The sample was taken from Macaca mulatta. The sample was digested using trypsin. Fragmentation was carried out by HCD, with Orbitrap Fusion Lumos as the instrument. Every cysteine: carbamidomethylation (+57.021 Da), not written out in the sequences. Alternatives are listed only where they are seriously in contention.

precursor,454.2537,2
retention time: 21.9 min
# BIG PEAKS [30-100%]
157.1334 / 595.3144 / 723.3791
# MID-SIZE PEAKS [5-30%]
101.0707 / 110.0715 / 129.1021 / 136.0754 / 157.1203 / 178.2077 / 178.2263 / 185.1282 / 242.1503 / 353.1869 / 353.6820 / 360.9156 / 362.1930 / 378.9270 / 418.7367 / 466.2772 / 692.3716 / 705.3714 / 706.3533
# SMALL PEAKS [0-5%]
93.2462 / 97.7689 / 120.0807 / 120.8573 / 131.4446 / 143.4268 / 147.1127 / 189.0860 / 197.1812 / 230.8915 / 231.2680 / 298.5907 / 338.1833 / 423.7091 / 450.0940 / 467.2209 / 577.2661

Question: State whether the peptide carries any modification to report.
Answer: No reportable modification.

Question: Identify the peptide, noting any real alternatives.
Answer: {"ALQEYRK": "99%"}

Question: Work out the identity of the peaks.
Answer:
101.0707 → imm. Q
129.1021 → y1-H2O
136.0754 → imm. Y
147.1127 → y1
157.1334 → a2
185.1282 → b2
242.1503 → LQ internal
353.1869 → y5-H2O++
353.6820 → y5-NH3++
362.1930 → y5++
418.7367 → y6++
466.2772 → y3
595.3144 → y4
705.3714 → y5-H2O
706.3533 → y5-NH3
723.3791 → y5

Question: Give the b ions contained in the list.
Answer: b2.

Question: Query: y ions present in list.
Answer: y1, y3, y4, y5 and y6.

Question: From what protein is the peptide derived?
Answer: Clusterin (CLU, A0A5F7ZJ02), residues 478 to 484.

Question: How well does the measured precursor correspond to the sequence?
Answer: m/z (calc) = 454.2534; error = +0.6 ppm.